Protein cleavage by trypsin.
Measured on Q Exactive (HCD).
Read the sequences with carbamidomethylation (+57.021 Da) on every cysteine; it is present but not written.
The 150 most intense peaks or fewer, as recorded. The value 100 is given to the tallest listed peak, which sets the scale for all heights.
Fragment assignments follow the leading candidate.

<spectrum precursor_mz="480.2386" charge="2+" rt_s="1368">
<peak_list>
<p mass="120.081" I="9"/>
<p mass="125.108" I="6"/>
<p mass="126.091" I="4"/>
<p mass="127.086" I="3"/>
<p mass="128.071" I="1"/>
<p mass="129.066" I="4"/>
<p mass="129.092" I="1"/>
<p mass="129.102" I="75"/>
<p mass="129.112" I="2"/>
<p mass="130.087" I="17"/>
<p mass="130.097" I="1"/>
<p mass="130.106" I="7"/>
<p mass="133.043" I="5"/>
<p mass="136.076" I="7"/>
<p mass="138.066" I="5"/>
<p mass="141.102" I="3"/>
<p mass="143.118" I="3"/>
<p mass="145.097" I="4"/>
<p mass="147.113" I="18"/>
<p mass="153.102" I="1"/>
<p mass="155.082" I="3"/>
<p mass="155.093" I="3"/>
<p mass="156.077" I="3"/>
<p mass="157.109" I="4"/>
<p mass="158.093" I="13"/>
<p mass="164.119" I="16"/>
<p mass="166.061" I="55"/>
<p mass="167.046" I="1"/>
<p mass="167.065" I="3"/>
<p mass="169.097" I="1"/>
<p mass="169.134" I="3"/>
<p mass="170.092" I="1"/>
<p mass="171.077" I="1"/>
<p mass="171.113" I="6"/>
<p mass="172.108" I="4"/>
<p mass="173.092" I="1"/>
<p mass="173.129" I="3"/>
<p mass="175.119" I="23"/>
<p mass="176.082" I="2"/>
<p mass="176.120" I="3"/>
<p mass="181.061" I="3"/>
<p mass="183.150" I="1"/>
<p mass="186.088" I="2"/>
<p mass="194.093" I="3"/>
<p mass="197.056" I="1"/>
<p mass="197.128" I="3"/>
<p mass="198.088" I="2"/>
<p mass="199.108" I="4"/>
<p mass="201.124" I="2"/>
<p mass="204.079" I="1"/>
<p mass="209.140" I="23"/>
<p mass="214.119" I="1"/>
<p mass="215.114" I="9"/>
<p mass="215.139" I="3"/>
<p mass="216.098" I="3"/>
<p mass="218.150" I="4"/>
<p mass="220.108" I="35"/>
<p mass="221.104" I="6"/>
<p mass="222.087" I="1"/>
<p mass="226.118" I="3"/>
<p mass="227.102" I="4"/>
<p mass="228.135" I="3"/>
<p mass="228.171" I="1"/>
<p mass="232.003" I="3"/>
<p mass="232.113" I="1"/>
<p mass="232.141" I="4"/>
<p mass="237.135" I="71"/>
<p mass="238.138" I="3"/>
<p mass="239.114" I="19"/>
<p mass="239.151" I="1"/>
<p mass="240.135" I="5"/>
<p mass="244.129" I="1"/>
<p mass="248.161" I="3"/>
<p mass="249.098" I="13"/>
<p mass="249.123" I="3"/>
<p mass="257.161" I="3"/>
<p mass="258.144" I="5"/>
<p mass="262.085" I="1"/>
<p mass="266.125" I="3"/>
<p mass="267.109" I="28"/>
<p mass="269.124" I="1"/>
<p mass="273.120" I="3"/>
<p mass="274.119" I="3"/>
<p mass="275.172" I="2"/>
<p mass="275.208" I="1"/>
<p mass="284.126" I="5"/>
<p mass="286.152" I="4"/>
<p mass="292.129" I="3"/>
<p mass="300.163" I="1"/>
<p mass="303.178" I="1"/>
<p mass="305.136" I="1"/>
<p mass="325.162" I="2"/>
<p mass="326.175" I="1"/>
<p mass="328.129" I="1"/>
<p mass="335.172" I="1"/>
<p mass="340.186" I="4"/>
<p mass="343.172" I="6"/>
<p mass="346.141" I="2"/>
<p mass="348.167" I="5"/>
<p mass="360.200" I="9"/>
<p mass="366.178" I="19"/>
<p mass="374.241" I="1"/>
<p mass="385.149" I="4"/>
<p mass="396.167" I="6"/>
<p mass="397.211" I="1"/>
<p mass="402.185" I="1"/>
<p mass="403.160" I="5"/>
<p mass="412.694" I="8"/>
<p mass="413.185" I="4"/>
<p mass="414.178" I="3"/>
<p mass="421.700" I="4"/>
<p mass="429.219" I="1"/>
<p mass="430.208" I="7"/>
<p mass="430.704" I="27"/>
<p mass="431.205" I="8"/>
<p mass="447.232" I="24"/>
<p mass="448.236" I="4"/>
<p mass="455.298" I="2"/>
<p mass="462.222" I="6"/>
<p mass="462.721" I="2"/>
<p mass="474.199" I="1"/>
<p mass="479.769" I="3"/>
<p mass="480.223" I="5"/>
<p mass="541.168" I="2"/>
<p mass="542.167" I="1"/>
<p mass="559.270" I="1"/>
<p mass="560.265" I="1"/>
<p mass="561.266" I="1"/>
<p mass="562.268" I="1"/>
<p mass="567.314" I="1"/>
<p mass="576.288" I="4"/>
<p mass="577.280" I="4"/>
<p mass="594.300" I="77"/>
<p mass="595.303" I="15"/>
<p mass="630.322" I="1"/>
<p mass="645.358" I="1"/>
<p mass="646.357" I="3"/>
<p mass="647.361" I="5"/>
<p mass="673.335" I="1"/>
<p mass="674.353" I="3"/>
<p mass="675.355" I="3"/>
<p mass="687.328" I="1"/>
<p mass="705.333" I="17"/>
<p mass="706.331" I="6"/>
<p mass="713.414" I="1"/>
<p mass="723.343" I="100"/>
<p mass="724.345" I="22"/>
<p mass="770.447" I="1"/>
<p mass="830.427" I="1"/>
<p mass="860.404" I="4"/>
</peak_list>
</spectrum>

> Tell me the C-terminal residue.
Residue: arginine (R).

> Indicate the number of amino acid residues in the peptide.
The peptide is 9 residues long.

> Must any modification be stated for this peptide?
Negative.

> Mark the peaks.
y7	723.34
y6	594.30
b2	237.14
internal HE	267.11
y8^2	430.70
y5	447.23
a2	209.14
y1	175.12
y7 13C	724.35
b3	366.18
internal HE-CO	239.11
y7-H2O	705.33
y6 13C	595.30
y1-NH3	158.09
internal HE-H2O	249.10
imm F	120.08
y4	360.20
y2-NH3	215.11
y8^2 13C	431.21
y5-NH3	430.21
internal HEF-H2O	396.17
y7-H2O 13C	706.33
y4-NH3	343.17
b3-H2O	348.17
y3-NH3	286.15
y5 13C	448.24
y2	232.14
y6-H2O	576.29
internal GA	129.07
y8-H2O^2	421.70
y1-H2O	157.11
y8	860.40
b2 13C	238.14
internal FSG	292.13
internal HEF	414.18
internal SGA	216.10
internal SGAG	273.12
internal FSG-H2O	274.12
internal GAG	186.09
internal SGA-H2O	198.09
imm R	129.11
y3	303.18
y5-H2O	429.22

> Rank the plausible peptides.
VHEFSGAGR (confident)

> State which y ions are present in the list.
y1, y2, y3, y4, y5, y6, y7 and y8.

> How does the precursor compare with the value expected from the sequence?
The deviation from the calculated m/z of 480.2383 is +0.6 ppm.

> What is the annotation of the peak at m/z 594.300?
The peak at m/z 594.300 belongs to y6, i.e. the last 6 residues (FSGAGR), charge 1+.

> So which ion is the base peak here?
m/z: 723.343 | Ion: y7 | Description: the last 7 residues (EFSGAGR), charge 1+